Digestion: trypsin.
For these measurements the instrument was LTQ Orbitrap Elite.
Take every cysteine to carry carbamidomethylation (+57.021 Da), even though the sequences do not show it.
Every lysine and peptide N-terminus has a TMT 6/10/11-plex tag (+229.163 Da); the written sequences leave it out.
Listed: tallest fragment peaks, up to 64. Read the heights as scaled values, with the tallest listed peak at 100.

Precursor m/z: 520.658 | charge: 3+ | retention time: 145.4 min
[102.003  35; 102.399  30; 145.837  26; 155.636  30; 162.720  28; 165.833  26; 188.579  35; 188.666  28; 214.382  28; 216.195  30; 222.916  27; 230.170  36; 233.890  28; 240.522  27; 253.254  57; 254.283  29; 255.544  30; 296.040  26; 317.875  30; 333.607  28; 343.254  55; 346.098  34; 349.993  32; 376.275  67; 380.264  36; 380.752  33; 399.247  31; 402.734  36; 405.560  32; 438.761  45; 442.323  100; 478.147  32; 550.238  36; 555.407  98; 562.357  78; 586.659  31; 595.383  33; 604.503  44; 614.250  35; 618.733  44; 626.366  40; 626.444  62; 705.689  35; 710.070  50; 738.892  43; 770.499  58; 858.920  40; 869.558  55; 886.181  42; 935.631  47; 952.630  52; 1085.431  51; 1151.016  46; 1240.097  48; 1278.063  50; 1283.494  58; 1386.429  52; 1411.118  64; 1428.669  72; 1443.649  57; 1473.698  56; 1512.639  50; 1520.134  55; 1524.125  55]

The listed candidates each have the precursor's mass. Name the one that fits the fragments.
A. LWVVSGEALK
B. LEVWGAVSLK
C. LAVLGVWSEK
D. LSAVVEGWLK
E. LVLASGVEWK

E, that is, LVLASGVEWK. Counting the matched b and y ions gives 2 for A, 2 for B, 3 for C, 2 for D and 8 for E.

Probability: 99%
Marked peaks: cleaved tag = 230.170 | b1 = 343.254 | y1 = 376.275 | b2 = 442.323 | b3 = 555.407 | y2 = 562.357 | b4 = 626.444 | b6 = 770.499 | b7 = 869.558